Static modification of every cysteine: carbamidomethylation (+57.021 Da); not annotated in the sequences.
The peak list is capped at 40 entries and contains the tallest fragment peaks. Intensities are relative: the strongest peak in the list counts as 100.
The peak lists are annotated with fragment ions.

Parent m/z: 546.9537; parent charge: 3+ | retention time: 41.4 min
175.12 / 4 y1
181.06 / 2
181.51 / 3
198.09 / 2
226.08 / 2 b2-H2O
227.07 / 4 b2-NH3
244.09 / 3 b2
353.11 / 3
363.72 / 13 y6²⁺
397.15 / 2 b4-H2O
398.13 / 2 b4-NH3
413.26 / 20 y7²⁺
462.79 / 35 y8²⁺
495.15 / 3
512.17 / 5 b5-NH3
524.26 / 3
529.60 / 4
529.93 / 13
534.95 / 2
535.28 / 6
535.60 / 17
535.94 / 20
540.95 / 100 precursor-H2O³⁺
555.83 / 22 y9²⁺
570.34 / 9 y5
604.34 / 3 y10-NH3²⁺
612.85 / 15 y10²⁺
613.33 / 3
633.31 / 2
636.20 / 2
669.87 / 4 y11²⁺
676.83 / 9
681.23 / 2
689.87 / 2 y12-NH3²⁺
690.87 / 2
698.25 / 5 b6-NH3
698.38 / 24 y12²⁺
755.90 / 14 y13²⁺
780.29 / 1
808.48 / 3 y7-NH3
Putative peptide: QDGNNWVVRPQGLR
ID confidence: 99%
Next best: none
Mods: none; Monoisotopic mass: 1637.8386 Da; Error: +0.4 ppm; Matched intensity: 75%; Backbone bonds with an ion: 10 of 13; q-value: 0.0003; Organism: Chlamydomonas reinhardtii; Observed mass: 1637.839 Da; Residues the ladder does not order: P10-L13

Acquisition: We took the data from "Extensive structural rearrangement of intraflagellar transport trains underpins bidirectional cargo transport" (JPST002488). The sample comes from Chlamydomonas reinhardtii. Sample conditions: strain: CC-4422 (dhc1b-3, mt+); genotype: dhc1b-3 temperature-sensitive dynein-2 heavy chain mutant; material: cilia; treatment: 34 °C for 10 hours, in situ DSSO cross-linking; medium: Tris-acetate-phosphate (TAP); extract: DSSO cross-linked peptides, size exclusion chromatography fraction; fraction: SEC B12. The proteins had been digested by trypsin. Source instrument: Orbitrap Eclipse.